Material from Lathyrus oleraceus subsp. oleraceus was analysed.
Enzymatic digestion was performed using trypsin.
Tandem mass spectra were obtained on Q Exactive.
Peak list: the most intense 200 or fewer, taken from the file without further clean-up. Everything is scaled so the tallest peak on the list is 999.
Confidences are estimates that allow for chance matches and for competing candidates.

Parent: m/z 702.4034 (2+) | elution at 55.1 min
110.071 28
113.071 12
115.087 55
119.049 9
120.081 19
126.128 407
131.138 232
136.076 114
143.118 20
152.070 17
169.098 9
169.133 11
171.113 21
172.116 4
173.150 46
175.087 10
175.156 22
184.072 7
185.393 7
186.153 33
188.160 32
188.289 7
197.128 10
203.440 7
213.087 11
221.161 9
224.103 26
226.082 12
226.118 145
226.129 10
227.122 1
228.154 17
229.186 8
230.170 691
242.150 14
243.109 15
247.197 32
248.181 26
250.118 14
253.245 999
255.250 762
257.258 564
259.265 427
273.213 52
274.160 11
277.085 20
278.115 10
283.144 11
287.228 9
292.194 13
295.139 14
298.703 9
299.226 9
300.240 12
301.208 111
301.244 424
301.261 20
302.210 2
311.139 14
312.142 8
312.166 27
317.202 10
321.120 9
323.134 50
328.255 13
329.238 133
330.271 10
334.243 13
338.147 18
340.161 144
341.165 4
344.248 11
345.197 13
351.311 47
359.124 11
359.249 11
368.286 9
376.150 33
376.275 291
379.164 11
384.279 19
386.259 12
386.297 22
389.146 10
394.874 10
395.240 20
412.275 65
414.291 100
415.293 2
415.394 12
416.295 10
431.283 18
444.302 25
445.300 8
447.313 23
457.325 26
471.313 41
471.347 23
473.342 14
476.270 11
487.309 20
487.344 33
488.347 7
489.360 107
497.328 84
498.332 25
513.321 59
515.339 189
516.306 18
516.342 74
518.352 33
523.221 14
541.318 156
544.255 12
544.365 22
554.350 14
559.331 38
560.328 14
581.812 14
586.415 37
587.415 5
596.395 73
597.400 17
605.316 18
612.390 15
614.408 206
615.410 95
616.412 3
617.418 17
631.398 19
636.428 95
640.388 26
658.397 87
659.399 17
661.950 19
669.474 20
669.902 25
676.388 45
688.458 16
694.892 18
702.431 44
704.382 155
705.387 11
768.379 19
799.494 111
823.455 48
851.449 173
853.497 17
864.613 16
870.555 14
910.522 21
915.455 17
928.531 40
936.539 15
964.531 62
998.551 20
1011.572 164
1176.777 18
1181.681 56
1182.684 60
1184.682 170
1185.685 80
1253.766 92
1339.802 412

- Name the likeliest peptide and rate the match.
  1. (tmt)-VM(ox)EYFIK(tmt)	0.99

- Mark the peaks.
  Imm-F (120.081); reporter ion (126.128); reporter ion (131.138); Imm-Y (136.076); intact tag (230.170); a1+ (301.244); b1+ (329.238); y1-NH3+ (359.249); y1+ (376.275); b2-CH4SO+ (412.275); y2-H2O+ (471.347); b2+ (476.270); y2+ (489.360); b3-CH4SO+ (541.318); b3+ (605.316); y3+ (636.428); b4-CH4SO+ (704.382); b4-CH4SO+ M+1 (705.387); b4+ (768.379); y4+ (799.494); b5-CH4SO+ (851.449); y5-H2O+ (910.522); b5+ (915.455); y5+ (928.531); b6-CH4SO+ (964.531); y6-CH4SO+ (1011.572)

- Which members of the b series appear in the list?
  b1, b2, b3, b4 and b5.